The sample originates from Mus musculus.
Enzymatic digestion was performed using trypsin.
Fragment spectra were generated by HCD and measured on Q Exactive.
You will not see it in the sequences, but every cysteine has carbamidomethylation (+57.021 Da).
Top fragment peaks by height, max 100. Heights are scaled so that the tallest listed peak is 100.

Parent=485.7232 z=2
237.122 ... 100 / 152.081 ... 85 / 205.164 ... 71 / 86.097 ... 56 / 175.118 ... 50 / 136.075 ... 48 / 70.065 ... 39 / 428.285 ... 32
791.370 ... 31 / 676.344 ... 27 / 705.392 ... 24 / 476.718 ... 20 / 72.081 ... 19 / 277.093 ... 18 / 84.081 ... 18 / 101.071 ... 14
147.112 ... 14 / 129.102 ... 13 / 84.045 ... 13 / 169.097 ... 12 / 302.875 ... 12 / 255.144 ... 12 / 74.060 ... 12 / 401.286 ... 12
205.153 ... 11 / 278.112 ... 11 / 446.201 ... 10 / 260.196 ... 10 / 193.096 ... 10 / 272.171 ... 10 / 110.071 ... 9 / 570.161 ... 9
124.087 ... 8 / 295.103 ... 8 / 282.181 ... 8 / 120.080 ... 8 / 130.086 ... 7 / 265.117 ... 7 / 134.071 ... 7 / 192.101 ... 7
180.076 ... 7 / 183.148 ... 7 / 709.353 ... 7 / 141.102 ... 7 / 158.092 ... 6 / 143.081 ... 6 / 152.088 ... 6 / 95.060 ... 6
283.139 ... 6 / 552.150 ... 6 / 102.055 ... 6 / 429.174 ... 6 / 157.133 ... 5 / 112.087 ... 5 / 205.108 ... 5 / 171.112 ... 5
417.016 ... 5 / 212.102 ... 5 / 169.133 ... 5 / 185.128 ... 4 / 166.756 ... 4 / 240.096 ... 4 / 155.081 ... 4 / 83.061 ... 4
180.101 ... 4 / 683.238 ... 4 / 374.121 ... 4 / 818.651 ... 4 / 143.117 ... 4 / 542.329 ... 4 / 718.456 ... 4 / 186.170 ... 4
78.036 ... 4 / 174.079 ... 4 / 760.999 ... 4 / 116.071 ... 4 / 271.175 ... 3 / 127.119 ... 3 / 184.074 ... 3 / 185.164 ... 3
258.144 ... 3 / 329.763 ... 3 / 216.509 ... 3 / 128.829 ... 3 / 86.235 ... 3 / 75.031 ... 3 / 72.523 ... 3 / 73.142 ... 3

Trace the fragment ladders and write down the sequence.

Precursor m/z 485.7232 at 2+ works out to 969.432 Da neutral mass.

y series | from C-terminus | start H2O + H+ (19.018):
y1 175.118: +156.100 = R
y3 401.286: +226.168 = perhaps L/I + L/I
y5 676.344: +275.058 = a gap that may be C(+57.02) + D (this step gives no order)
y6 791.370: +115.026 = D
How far from the last y ion to MH+? 179.07 = H with the terminal +42.01

b series read N-terminus first; origin at a proton (1.007):
b1 180.076: +179.069 = H with the terminal +42.01
b2 295.103: +115.027 = D
b4 570.161: +275.058 = a gap that may be C(+57.02) + D (this step gives no order)
b5 683.238: +113.077 = L/I
Step from the final b ion to the whole peptide (MH+ - H2O): 269.19 = a gap that may be L/I + R (this step gives no order)

Given the precursor mass, the b ion at 683.238 and the y ion at 175.118 break bonds that are 113.09 apart: L/I

That gives [Acetyl]-HD<275.058>LLR; these steps do not settle the rest. Read L as L or I.

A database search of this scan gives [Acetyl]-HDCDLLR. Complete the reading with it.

275.058 = C[Carbamidomethyl]D (calculated 275.058)
Calculated mass 969.434 Da; observed 969.432 Da.

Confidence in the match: strong
Labelled peaks: 86.097 = imm L/I, 110.071 = imm H, 112.087 = imm R-NH3, 152.081 = a1, 158.092 = y1-NH3, 175.118 = y1, 180.076 = b1, 271.175 = y2-NH3, 277.093 = b2-H2O, 295.103 = b2, 401.286 = y3, 476.718 = precursor-H2O²⁺, 552.150 = b4-H2O, 570.161 = b4, 676.344 = y5, 683.238 = b5, 791.370 = y6